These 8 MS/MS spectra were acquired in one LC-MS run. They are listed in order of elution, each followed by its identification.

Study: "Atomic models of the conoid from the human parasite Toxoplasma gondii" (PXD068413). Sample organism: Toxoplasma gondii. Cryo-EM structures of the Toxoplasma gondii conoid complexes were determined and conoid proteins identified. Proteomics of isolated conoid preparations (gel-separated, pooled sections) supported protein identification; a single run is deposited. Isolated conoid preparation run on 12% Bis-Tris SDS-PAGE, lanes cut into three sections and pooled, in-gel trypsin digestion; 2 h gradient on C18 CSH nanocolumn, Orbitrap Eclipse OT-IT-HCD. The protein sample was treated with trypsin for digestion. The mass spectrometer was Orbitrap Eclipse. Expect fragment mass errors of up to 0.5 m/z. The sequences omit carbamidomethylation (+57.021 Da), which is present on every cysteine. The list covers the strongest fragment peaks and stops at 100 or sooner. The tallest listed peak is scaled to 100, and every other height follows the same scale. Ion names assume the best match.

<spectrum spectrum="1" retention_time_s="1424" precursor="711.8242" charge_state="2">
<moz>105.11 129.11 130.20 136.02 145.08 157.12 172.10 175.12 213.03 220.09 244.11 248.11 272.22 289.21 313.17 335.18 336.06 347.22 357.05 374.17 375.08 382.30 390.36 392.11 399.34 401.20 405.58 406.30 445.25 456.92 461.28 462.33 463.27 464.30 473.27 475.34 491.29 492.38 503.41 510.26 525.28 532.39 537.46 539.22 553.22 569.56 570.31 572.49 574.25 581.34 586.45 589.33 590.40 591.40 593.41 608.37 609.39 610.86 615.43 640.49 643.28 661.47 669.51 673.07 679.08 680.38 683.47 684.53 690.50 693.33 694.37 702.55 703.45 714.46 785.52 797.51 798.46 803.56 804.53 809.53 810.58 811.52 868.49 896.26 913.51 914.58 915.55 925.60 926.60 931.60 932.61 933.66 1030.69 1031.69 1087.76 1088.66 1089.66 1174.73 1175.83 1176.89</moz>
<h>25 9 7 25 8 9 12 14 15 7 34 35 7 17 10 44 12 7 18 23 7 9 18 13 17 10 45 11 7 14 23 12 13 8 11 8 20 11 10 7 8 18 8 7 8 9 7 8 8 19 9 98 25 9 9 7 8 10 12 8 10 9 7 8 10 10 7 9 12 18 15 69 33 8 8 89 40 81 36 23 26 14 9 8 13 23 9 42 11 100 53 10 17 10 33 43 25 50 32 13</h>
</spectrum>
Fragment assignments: 136.02: imm. Y, 157.12: y1-H2O, 172.10: b2, 175.12: y1, 335.18: b3, 399.34: y8++, 537.46: b5-H2O, 586.45: y5, 608.37: b6-H2O, 609.39: b6-NH3, 643.28: y6, 683.47: y7-NH3, 702.55: p-H2O++, 797.51: y8, 798.46: y8 13C, 868.49: y9, 925.60: y10, 926.60: y10 13C, 1088.66: y11, 1089.66: y11 13C
Rank 1: NGYYGAPGGPEQGR [99%]
Source protein: FFD and TFG box motifs protein (TGME49_269650, A0A125YUH6); Observed mass: 1421.634 Da

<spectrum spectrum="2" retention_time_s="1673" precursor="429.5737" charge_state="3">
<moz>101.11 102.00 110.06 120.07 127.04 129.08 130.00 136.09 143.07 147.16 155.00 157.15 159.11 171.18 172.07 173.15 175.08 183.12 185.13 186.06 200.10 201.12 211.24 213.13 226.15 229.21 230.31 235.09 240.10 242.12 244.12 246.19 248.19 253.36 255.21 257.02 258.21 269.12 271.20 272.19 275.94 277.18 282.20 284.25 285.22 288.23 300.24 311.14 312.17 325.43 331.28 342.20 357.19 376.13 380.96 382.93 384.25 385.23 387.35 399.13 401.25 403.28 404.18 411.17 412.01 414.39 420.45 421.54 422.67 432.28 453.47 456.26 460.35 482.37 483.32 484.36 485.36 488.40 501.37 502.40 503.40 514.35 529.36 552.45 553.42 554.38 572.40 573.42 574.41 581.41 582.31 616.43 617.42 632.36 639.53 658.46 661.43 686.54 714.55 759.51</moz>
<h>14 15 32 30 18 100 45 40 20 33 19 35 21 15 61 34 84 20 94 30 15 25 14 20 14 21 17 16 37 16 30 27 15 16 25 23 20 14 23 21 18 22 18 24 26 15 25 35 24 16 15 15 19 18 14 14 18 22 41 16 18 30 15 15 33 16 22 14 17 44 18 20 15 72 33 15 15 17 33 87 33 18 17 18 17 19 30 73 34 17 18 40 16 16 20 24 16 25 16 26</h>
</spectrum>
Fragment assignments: 143.07: b2, 157.15: y1-H2O, 175.08: y1, 244.12: a3, 288.23: y2, 456.26: b5
Rank 1: AAEALGSLAQSLR [85%]; else LVSGVVATQGEAR [5%]
The fragments do not clearly separate these candidates.
Source protein: Uncharacterized protein (TGME49_270720, S8F1G5); Observed mass: 1285.699 Da

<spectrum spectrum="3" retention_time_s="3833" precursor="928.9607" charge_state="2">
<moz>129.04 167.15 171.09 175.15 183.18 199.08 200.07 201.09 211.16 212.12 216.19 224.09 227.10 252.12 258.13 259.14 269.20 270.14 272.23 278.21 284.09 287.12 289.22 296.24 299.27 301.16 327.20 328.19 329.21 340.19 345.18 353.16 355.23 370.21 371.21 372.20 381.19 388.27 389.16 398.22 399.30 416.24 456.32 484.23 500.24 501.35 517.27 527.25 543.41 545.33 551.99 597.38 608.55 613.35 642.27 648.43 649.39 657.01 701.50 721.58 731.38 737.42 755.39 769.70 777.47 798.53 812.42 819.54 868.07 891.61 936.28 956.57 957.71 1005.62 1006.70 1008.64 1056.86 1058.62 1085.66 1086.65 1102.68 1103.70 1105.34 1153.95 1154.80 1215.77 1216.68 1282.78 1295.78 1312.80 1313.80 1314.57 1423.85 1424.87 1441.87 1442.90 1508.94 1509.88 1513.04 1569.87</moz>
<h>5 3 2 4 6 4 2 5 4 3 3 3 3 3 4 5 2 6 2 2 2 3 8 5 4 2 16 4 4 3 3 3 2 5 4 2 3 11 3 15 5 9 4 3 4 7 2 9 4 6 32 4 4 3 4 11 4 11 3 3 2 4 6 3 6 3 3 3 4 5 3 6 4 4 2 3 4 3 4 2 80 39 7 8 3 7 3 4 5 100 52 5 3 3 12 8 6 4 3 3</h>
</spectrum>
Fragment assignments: 175.15: y1, 199.08: b2-H2O, 270.14: b3-H2O, 272.23: y2-NH3, 289.22: y2, 327.20: b4-H2O, 345.18: b4, 388.27: y3, 389.16: y3 13C, 398.22: b5-H2O, 399.30: b5-H2O 13C, 416.24: b5, 501.35: y4, 517.27: a6, 527.25: b6-H2O, 545.33: b6, 551.99: y9++, 642.27: b7, 648.43: y5, 649.39: y5 13C, 657.01: y11++, 737.42: b8-H2O, 755.39: b8, 777.47: y6, 891.61: y7, 1005.62: y8, 1006.70: y8 13C, 1085.66: y9-NH3, 1086.65: y9-NH3 13C, 1102.68: y9, 1103.70: y9 13C, 1215.77: y10, 1216.68: y10 13C, 1295.78: y11-NH3, 1312.80: y11, 1313.80: y11 13C, 1423.85: y12-H2O, 1424.87: y12-NH3, 1441.87: y12, 1442.90: y12 13C, 1569.87: y14
Rank 1: ESAGAEPLPNNEFLVNR [99%]
Source protein: Uncharacterized protein (TGME49_220370, S8F8Q9); Observed mass: 1855.907 Da

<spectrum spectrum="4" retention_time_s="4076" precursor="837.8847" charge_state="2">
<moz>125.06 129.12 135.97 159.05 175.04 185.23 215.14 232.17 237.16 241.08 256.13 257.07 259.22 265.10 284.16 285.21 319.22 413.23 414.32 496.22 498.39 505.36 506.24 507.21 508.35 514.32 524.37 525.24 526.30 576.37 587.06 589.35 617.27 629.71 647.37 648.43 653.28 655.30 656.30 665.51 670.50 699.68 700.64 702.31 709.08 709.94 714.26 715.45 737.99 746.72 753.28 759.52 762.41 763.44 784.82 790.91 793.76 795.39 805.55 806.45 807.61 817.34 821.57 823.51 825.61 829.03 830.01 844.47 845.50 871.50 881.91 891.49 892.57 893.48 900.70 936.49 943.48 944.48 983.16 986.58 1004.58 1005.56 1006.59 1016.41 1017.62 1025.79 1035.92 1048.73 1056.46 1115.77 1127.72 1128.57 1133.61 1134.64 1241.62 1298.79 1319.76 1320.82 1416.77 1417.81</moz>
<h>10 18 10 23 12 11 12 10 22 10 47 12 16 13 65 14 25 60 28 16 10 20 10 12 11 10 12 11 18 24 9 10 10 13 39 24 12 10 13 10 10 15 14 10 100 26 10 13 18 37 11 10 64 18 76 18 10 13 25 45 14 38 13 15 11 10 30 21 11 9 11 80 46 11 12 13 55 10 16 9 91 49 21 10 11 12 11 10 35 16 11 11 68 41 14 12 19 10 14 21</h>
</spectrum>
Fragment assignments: 159.05: imm. W, 175.04: y1, 215.14: y2-NH3, 232.17: y2, 241.08: b2-H2O, 259.22: b2, 319.22: y3, 505.36: y5, 514.32: a4, 576.37: y6, 647.37: y7, 653.28: b5-H2O, 709.08: y13++, 762.41: y8, 763.44: y8 13C, 829.03: p-H2O++, 891.49: y9, 892.57: y9 13C, 986.58: y10-H2O, 1004.58: y10, 1005.56: y10 13C, 1133.61: y11, 1134.64: y11 13C, 1319.76: y12, 1320.82: y12 13C, 1416.77: y13
Rank 1: EEPWELEDAASVSGR [99%]
Source protein: Uncharacterized protein (TGME49_202220, S8F387); Observed mass: 1673.755 Da

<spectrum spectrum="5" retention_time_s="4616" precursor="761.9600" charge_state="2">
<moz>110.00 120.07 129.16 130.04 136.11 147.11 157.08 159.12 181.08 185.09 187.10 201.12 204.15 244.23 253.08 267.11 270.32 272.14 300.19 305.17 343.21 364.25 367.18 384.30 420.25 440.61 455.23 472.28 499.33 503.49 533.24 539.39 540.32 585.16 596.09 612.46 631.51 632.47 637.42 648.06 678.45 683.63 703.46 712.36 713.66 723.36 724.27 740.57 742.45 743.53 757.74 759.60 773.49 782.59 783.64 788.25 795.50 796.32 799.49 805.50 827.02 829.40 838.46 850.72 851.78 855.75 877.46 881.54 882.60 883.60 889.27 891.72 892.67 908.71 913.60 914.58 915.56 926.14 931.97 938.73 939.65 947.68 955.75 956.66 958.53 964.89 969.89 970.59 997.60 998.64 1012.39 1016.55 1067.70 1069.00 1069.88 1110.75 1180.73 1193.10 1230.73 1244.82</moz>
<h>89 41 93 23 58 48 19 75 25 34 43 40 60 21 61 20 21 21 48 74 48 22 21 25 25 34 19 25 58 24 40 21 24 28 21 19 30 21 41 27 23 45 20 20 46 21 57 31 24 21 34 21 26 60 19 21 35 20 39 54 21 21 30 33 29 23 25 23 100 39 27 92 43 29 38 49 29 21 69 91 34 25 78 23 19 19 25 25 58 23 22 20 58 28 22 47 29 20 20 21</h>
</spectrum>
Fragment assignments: 129.16: a2, 147.11: y1, 157.08: b2, 159.12: imm. W, 343.21: b3, 384.30: y3-H2O, 499.33: y4, 612.46: y5, 683.63: y6, 723.36: b7-H2O, 782.59: y7, 783.64: y7 13C, 881.54: y8, 938.73: y9, 939.65: y9 13C, 1067.70: y10, 1180.73: y11
Rank 1: GVWLEGVVALPVRK [99%]
Source protein: Bacterial surface antigen (D15) domain-containing protein (TGME49_205570, A0A125YGM2); Observed mass: 1521.905 Da

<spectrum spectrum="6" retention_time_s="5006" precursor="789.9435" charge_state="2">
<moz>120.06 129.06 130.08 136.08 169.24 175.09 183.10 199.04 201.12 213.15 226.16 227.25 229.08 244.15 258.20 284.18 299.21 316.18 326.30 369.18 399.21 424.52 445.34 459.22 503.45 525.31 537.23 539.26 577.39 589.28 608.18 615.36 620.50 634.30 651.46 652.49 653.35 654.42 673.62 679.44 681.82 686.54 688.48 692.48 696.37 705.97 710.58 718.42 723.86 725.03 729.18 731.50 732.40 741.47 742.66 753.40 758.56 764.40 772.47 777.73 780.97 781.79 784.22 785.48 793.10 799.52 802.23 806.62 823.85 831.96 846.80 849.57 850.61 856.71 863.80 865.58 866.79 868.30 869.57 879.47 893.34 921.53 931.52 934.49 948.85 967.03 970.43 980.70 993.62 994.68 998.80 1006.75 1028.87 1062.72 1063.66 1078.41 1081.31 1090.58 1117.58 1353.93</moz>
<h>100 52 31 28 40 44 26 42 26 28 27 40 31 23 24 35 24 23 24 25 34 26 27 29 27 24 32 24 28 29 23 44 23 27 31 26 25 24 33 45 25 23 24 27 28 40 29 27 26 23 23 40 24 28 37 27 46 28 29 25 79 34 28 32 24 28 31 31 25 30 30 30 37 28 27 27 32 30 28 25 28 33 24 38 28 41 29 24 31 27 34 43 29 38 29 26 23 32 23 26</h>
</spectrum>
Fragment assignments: 120.06: imm. F, 129.06: y1-H2O, 226.16: b2, 258.20: y2-H2O, 686.54: b6, 780.97: p-H2O++, 799.52: b7, 893.34: y7, 1006.75: y8, 1353.93: y11
Rank 1: KPFTVLLFDEIEK [90%]
Source protein: Chaperone clp, putative (TGME49_302000, S8EMK0); Observed mass: 1577.872 Da

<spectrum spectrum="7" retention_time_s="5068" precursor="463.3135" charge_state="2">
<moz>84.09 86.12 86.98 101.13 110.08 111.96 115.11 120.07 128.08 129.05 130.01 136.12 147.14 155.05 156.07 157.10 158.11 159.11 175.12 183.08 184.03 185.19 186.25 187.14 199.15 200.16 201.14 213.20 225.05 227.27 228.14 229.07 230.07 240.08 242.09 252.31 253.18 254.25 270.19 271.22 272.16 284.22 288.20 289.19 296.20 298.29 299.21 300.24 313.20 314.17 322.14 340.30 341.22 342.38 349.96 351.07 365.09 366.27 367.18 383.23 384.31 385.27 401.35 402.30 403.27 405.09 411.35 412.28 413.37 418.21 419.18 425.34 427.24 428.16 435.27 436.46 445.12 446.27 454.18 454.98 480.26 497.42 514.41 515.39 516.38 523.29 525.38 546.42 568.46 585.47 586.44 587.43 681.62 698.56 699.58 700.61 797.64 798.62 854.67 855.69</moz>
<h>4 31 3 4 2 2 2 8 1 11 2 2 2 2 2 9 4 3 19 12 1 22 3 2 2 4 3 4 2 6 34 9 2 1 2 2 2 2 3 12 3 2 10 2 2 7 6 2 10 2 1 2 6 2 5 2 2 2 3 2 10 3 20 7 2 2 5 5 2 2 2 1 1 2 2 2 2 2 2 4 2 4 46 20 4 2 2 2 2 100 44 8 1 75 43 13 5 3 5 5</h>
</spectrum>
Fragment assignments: 86.12: imm. L/I, 101.13: a2, 129.05: b2, 157.10: y1-H2O, 175.12: y1, 200.16: a3, 228.14: b3, 270.19: y2-H2O, 271.22: y2-NH3, 288.20: y2, 313.20: a4, 341.22: b4, 384.31: y3-NH3 or a5, 401.35: y3, 402.30: y3 13C, 412.28: b5, 413.37: b5 13C, 514.41: y4, 515.39: y4 13C, 568.46: y5-NH3, 585.47: y5, 586.44: y5 13C, 698.56: y6, 699.58: y6 13C, 797.64: y7, 798.62: y7 13C, 854.67: y8
Rank 1: AGVLALLLR [99%]
Source protein: MYND finger domain-containing protein (TGME49_285810, S8GGU2); Observed mass: 924.612 Da

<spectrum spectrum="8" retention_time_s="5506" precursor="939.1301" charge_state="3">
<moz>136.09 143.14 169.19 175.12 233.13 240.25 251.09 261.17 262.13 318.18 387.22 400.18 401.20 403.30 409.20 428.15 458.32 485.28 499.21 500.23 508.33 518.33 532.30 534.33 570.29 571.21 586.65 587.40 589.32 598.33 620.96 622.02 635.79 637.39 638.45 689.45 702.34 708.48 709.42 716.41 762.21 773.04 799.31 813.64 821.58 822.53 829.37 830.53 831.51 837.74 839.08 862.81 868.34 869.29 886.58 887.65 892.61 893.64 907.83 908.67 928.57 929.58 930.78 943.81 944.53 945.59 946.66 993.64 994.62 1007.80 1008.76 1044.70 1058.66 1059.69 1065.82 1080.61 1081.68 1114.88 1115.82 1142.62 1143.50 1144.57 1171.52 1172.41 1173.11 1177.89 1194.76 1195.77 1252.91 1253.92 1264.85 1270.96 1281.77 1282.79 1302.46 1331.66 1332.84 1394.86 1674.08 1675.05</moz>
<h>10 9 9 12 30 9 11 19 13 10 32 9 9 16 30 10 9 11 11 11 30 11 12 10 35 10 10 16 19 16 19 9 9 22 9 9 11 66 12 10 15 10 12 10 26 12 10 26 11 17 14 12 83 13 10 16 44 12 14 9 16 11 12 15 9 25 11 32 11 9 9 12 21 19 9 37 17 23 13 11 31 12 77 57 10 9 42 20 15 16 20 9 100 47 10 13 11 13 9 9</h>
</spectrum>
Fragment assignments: 136.09: imm. Y, 403.30: y3, 518.33: y4, 532.30: b5, 589.32: y5 or b6, 702.34: y6, 830.53: y7, 831.51: y7 13C, 837.74: y15++, 928.57: y8-NH3, 929.58: y8-NH3 13C, 943.81: y17++, 945.59: y8, 946.66: y8 13C, 993.64: b19++, 1058.66: y9, 1065.82: y19++, 1142.62: b11 or y21++, 1171.52: y22++ or y10, 1252.91: y23++, 1270.96: y11 or b24++, 1674.08: y15, 1675.05: y15 13C
Rank 1: VDPYGGPDELVGDCAVLLDQLADQKK [99%]
Source protein: Multi-pass transmembrane protein (TGME49_267620, A0A125YH16); Observed mass: 2814.368 Da